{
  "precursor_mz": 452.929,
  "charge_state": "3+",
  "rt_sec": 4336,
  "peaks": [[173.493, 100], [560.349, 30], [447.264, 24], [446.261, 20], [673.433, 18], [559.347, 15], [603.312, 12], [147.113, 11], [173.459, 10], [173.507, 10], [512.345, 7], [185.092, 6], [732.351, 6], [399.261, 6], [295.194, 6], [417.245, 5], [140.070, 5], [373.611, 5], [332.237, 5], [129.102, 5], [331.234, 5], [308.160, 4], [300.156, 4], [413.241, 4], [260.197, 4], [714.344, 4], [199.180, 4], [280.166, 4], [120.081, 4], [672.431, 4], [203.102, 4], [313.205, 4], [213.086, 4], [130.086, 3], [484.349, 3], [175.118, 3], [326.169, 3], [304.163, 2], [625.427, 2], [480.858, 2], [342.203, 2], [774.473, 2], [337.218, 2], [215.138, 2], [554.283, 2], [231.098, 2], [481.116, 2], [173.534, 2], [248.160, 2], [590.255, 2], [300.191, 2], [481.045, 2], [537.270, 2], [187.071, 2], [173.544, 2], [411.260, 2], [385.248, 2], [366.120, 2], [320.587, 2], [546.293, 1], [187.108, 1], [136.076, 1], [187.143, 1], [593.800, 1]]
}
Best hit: K[Carboxymethyl]LVILEGELER - tentative, 40%
Annotated peaks: 175.118 (y1); 248.160 (b4-NH3++); 300.191 (b2); 304.163 (y2); 399.261 (b3); 417.245 (y3); 484.349 (a4); 512.345 (b4); 546.293 (y4); 603.312 (y5); 625.427 (b5); 714.344 (y6-H2O); 732.351 (y6)

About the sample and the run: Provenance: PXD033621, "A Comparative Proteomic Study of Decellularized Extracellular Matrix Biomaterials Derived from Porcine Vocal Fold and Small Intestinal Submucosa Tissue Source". The sample originates from Sus scrofa. Conditions of this sample: material: small intestinal submucosa; treatment: decellularized (commercial). Enzyme used for proteolysis: trypsin. The peptides were measured on Orbitrap Fusion.